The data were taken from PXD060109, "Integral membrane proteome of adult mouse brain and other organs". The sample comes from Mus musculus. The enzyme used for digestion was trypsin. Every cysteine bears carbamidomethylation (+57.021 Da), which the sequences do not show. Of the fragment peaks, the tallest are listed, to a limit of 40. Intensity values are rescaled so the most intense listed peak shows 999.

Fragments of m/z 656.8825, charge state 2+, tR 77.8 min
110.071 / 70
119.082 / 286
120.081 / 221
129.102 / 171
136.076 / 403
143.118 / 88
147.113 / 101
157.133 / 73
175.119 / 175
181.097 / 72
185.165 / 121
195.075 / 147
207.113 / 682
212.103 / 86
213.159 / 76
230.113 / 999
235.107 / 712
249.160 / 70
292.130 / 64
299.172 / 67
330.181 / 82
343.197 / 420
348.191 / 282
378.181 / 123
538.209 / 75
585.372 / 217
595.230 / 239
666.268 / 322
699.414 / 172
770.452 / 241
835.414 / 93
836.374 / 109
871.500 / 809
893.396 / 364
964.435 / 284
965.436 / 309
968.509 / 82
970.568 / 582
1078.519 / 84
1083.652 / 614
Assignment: TQLVTANPSIIR
Probability: 99%
PTMs: none
Calculated monoisotopic mass: 1311.7510 Da
Precursor error: -0.5 ppm
Share of listed intensity explained: 44%
Bond coverage: 7 of 11
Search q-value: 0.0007
Protein: Alpha-N-acetylneuraminide alpha-2,8-sialyltransferase (St8sia1, Q64687)
Position in protein: 181-192
Neutral mass: 1311.750 Da
Annotation: y1 at 175.119, int. LV-CO at 185.165, b2-H2O at 212.103, int. LV at 213.159, b2 at 230.113, b3 at 343.197, y5 at 585.372, y6 at 699.414, y7 at 770.452, y8 at 871.500, y9 at 970.568, y10 at 1083.652